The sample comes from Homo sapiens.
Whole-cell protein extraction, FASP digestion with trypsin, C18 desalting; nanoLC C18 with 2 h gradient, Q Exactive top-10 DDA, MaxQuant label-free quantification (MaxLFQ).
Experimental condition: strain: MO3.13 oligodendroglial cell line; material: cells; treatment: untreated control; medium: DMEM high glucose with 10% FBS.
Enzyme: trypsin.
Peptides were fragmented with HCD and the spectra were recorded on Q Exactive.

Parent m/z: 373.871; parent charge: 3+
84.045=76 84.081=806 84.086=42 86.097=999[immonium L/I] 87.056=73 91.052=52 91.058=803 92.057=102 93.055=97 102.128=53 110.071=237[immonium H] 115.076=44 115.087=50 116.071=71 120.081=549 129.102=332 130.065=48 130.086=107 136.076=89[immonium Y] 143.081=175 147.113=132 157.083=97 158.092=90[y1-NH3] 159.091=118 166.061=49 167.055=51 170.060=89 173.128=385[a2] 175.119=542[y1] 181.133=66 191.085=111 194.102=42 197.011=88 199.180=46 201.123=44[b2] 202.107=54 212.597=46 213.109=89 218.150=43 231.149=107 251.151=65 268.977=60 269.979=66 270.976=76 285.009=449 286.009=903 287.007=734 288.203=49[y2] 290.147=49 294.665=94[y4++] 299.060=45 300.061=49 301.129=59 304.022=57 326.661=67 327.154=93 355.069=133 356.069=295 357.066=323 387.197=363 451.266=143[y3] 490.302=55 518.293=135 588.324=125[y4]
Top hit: SLSMLHYIR, firm, 98%
PTMs: none
Molecular formula: C50H82N14O13S
Theoretical neutral mass: 1118.5906 Da
Intensity explained: 24%
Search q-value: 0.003
From protein: Genetic suppressor element 1 (GSE1, Q14687)
Position in protein: 985-993
Species: Homo sapiens
Measured neutral mass: 1118.591 Da
Order taken from the database: S1-L2, S3-L5